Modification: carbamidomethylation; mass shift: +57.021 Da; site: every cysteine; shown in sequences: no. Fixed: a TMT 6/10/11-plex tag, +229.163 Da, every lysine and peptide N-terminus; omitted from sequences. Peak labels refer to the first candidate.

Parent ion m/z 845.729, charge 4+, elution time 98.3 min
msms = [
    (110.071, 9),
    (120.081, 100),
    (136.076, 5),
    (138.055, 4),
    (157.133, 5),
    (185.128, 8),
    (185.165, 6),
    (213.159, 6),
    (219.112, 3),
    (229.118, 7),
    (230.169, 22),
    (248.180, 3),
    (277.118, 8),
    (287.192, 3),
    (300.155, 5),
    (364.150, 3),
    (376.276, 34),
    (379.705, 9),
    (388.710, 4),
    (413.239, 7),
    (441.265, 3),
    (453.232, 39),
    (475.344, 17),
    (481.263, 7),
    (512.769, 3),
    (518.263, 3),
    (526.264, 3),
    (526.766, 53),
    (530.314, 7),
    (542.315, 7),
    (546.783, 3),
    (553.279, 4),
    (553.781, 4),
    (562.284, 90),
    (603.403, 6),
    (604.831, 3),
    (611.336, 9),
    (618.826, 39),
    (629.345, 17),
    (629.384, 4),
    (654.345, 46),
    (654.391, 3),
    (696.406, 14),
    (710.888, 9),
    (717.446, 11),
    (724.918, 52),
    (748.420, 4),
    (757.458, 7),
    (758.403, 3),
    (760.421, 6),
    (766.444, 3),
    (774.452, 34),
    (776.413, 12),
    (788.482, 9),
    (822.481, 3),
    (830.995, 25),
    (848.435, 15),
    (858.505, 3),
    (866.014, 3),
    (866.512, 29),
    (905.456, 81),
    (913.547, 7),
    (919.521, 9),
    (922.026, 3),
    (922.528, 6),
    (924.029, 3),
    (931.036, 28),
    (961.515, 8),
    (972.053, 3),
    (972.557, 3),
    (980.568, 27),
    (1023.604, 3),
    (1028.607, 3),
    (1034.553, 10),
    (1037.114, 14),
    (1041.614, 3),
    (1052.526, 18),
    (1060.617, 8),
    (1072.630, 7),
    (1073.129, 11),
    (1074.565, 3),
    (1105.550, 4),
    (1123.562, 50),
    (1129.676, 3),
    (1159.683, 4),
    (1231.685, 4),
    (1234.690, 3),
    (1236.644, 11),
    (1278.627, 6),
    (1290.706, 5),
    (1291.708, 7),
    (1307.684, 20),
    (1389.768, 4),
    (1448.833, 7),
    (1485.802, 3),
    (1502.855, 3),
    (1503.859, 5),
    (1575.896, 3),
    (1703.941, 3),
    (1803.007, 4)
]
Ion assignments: Imm-F = 120.08, b7 = 905.46, y9^2 = 724.92, b9 = 1123.56, y1 = 376.28, y10^2 = 774.45, y12^2 = 866.51, y13^2 = 931.04, y14^2 = 980.57, y11^2 = 831.00, intact tag = 230.17, b11 = 1307.68, b8 = 1052.53, y2 = 475.34, b5 = 629.35, y8^2 = 696.41, y15^2 = 1037.11, b6 = 776.41, b10 = 1236.64, y4 = 717.45, y16^2+i = 1073.13, y7 = 1034.55, b5-H2O = 611.34, y5 = 788.48, y6 = 919.52, int. AL = 185.13, int. FE = 277.12, b4 = 542.32, int. VE = 229.12, y16^2 = 1072.63, int. AIVE = 413.24, int. GKD = 530.31, y9 = 1448.83, int. IV-CO = 185.17, y3 = 603.40, int. IV = 213.16, y13-NH3^2 = 922.53, int. VEA = 300.16, int. AL-CO = 157.13, int. VGKD = 629.38, b9-H2O = 1105.55, a6 = 748.42, y14-NH3^2+i = 972.56, y11-NH3^2 = 822.48, int. FA = 219.11, y13-H2O^2 = 922.03, b6-H2O = 758.40, int. SFE = 364.15, b3 = 441.27, b1 = 287.19, y14-NH3^2 = 972.05
Candidates, best first:
  GPGTSFEFALAIVEALVGKDMANQVK, probability 0.99
Modifications: only the fixed ones
Elemental formula: C145[13C]12H254N33[15N]3O43S
Intensity explained: 63%
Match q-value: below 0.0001
Source protein: Parkinson disease protein 7 homolog (Park7, Q99LX0)
Position in protein: 157-182
Species: Mus musculus
Measured neutral mass: 3378.887 Da
Residues the ladder does not order: P2-G3
Looks chimeric with: DLFQDLMADVVFGVPSVIVSR (3+, m/z 846.13): y7 = 757.46, b5 = 848.44, y9 = 913.55, b6 = 961.52, y10 = 1060.62, y11 = 1159.68, b9 = 1278.63

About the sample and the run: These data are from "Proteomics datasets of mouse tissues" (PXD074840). Species: Mus musculus. Sample details: strain: C57BL/6N; sex: male and female mixed in TMT set. enzyme=trypsin. The measurements used Orbitrap Exploris 240 as the mass spectrometer and HCD for fragmentation.